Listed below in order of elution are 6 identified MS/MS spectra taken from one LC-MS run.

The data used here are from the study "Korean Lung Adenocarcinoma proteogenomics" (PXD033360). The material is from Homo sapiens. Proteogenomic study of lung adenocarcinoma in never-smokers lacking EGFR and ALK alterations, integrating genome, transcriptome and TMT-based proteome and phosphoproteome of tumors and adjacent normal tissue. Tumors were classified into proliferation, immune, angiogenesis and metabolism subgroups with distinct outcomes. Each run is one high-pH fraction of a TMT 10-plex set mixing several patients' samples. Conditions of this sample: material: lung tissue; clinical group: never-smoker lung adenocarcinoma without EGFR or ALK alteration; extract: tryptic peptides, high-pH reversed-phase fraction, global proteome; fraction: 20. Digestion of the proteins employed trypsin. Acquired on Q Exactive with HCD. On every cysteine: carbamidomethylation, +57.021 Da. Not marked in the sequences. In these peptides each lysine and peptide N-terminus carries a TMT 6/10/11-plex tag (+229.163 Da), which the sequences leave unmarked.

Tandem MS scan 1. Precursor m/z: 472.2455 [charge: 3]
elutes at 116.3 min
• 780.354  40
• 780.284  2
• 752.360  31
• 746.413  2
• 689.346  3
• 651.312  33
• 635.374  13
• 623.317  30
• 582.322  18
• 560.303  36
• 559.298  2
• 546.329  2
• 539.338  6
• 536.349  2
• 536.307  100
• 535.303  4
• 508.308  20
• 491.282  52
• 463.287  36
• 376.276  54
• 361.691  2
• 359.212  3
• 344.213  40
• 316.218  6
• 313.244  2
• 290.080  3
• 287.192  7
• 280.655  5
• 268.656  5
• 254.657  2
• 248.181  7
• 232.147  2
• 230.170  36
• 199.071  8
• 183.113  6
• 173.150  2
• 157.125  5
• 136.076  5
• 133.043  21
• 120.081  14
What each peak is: 376.276 -> y1 +K; 536.307 -> y2 +C; 268.656 -> y2^2+; 635.374 -> y3 +V; 287.192 -> b1 +G; 344.213 -> b2 +G; 491.282 -> b3 +F; 651.312 -> b4 +C; 780.354 -> b5 +E; 746.413 -> y4-H2O; 316.218 -> a2; 463.287 -> a3; 623.317 -> a4; 752.360 -> a5; 290.080 -> internal-CE; 120.081 -> imm. F; 133.043 -> imm. C(cam); 230.170 -> intact tag
Ranked matches:
1. GGFCEVCK | 0.99
Modifications: only the fixed ones
Formula: C55[13C]8H101N13[15N]2O17S2
Calculated mass: 1413.7150 Da
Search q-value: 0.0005
Taxon: Homo sapiens
Order not fixed by the main ion series: none

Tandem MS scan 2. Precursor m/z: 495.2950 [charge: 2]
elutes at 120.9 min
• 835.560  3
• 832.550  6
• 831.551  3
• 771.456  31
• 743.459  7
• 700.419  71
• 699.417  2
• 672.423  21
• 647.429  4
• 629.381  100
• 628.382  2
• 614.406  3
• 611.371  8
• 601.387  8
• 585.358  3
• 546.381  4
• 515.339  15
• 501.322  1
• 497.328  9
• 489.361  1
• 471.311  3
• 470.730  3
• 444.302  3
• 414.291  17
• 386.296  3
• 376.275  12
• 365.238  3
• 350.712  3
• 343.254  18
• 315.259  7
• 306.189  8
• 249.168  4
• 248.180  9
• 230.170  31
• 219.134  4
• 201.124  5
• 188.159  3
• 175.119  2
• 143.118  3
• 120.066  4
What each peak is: 120.066 -> y1 +T; 219.134 -> y2 +V; 343.254 -> b1 +L; 414.291 -> b2 +A; 515.339 -> b3 +T; 629.381 -> b4 +N; 700.419 -> b5 +A; 771.456 -> b6 +A; 201.124 -> y2-H2O; 497.328 -> b3-H2O; 611.371 -> b4-H2O; 315.259 -> a1; 386.296 -> a2; 601.387 -> a4; 672.423 -> a5; 743.459 -> a6; 230.170 -> intact tag
Ranked matches:
1. LATNAAVT | 0.99
Modifications: only the fixed ones
Formula: C40[13C]4H77N10[15N]O14
Calculated mass: 988.5756 Da
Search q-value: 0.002
Taxon: Homo sapiens
Order not fixed by the main ion series: none

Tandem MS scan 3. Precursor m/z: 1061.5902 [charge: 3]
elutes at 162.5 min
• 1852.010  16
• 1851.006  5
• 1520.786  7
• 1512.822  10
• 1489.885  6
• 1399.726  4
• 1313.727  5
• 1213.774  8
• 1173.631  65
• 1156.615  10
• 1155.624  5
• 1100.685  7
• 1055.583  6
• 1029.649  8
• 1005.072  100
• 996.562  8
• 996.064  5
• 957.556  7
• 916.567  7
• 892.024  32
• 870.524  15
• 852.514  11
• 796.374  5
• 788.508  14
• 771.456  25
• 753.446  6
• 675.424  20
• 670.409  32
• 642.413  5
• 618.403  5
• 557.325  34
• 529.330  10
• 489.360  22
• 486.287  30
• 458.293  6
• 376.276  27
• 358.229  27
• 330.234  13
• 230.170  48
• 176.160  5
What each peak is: 376.276 -> y1 +K; 489.360 -> y2 +L; 618.403 -> y3 +E; 675.424 -> y4 +G; 788.508 -> y5 +L; 916.567 -> y6 +Q; 1029.649 -> y7 +L; 1100.685 -> y8 +A; 1213.774 -> y9 +L; 1489.885 -> y11 +FE; 892.024 -> y13^2+ +HR; 1005.072 -> y15^2+ +PE; 1156.615 -> y18^2+ +STD; 358.229 -> b1 +Q; 486.287 -> b2 +Q; 557.325 -> b3 +A; 670.409 -> b4 +L; 771.456 -> b5 +T; 870.524 -> b6 +V; 957.556 -> b7 +S; 1173.631 -> b9 +TD; 1399.726 -> b11 +PE; 996.064 -> y15-H2O^2+; 996.562 -> y15-NH3^2+; 753.446 -> b5-H2O; 852.514 -> b6-H2O; 1155.624 -> b9-H2O; 330.234 -> a1; 458.293 -> a2; 529.330 -> a3; 642.413 -> a4; 1055.583 -> precursor-NH3^3+; 796.374 -> internal-PEHRFE; 230.170 -> intact tag
Ranked matches:
1. QQALTVSTDPEHRFELALQLGELK via the M+1 peak | 0.99
Modifications: only the fixed ones
Formula: C136[13C]8H235N35[15N]2O43
Calculated mass: 3180.7549 Da
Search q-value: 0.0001
Taxon: Homo sapiens
Order not fixed by the main ion series: T8-D9, P10-E11, H12-R13, F14-E15

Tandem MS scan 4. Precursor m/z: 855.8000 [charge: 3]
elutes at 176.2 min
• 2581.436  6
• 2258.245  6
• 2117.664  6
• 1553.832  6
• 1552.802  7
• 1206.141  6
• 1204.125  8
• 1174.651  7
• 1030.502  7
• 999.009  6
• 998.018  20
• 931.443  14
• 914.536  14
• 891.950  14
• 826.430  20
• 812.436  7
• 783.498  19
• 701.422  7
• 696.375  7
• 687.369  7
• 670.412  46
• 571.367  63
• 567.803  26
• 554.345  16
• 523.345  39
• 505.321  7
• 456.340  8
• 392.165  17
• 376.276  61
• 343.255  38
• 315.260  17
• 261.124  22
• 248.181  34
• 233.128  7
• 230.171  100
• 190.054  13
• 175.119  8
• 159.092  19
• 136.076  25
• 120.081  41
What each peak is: 376.276 -> y1 +K; 523.345 -> y2 +F; 670.412 -> y3 +F; 783.498 -> y4 +I; 914.536 -> y5 +M; 1174.651 -> y7 +PY; 998.018 -> y14^2+; 343.255 -> b1 +L; 456.340 -> b2 +L; 571.367 -> b3 +D; 567.803 -> b7^2+; 696.375 -> b10^2+ +GVT; 826.430 -> b12^2+ +PY; 891.950 -> b13^2+ +M; 687.369 -> b10-H2O^2+; 315.260 -> a1; 233.128 -> internal-PY-CO; 261.124 -> internal-PY; 392.165 -> internal-PYM; 120.081 -> imm. F; 136.076 -> imm. Y; 230.171 -> intact tag
Ranked matches:
1. LLDYREDGVTPYMIFFK | 0.99
Modifications: only the fixed ones
Formula: C116[13C]8H187N23[15N]2O31S
Calculated mass: 2564.3755 Da
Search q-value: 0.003
Taxon: Homo sapiens
Order not fixed by the main ion series: Y4-D7, G8-T10, P11-Y12

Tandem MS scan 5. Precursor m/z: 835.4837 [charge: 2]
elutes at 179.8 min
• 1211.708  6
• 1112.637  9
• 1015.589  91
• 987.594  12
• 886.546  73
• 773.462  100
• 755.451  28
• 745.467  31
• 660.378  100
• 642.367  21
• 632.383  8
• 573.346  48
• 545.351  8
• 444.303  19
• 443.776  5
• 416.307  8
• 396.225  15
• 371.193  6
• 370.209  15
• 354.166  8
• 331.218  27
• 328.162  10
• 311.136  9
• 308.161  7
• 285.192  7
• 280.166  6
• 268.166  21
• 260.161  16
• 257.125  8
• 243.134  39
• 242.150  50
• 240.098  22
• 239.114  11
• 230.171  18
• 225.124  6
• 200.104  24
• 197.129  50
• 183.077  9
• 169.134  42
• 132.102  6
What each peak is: 132.102 -> y1 +I; 260.161 -> y2 +Q; 331.218 -> b1 +T; 444.303 -> b2 +I; 573.346 -> b3 +E; 660.378 -> b4 +S; 773.462 -> b5 +I; 886.546 -> b6 +L; 1015.589 -> b7 +E; 1112.637 -> b8 +P; 1211.708 -> b9 +V; 242.150 -> y2-H2O; 243.134 -> y2-NH3; 370.209 -> y3-H2O; 371.193 -> y3-NH3; 642.367 -> b4-H2O; 755.451 -> b5-H2O; 416.307 -> a2; 545.351 -> a3; 632.383 -> a4; 745.467 -> a5; 987.594 -> a7; 169.134 -> internal-PV-CO; 197.129 -> internal-PV; 200.104 -> internal-AQ; 257.125 -> internal-QQ; 268.166 -> internal-PVA; 328.162 -> internal-AQQ; 396.225 -> internal-PVAQ; 230.171 -> intact tag
Ranked matches:
1. TIESILEPVAQQI | 0.99
Modifications: only the fixed ones
Formula: C72[13C]4H129N16[15N]O24
Calculated mass: 1668.9501 Da
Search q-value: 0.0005
Taxon: Homo sapiens
Order not fixed by the main ion series: A10-Q11

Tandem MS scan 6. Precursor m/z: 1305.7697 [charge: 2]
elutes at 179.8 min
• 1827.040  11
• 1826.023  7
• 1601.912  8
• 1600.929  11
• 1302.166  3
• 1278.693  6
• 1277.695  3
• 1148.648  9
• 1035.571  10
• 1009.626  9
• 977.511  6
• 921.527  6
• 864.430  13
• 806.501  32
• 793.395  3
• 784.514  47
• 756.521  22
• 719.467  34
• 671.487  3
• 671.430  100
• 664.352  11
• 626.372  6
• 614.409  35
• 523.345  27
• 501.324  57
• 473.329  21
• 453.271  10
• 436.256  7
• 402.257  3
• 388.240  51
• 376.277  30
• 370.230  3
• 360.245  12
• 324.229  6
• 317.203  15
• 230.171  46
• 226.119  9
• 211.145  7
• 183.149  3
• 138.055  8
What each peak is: 376.277 -> y1 +K; 523.345 -> y2 +F; 719.467 -> y4 +PV; 806.501 -> y5 +S; 921.527 -> y6 +D; 1035.571 -> y7 +N; 1148.648 -> y8 +L; 1277.695 -> y9 +E; 1600.929 -> y12 +PLL; 1826.023 -> y14 +PQ; 317.203 -> b1 +S; 388.240 -> b2 +A; 501.324 -> b3 +I; 614.409 -> b4 +L; 671.430 -> b5 +G; 784.514 -> b6 +L; 1009.626 -> b8 +PQ; 370.230 -> b2-H2O; 360.245 -> a2; 473.329 -> a3; 756.521 -> a6; 183.149 -> internal-LP-CO; 211.145 -> internal-LP; 226.119 -> internal-PQ; 324.229 -> internal-PLL; 436.256 -> internal-LPQP; 453.271 -> internal-PLLE; 230.171 -> intact tag; 1278.693 -> y9 M+1; 1827.040 -> y14 M+1
Ranked matches:
1. SAILGLPQPLLELNDSPVFK via the M+1 peak | 0.99
Modifications: only the fixed ones
Formula: C116[13C]8H203N25[15N]2O33
Calculated mass: 2608.5246 Da
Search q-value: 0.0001
Taxon: Homo sapiens
Order not fixed by the main ion series: P7-Q8, P9-L11, P17-V18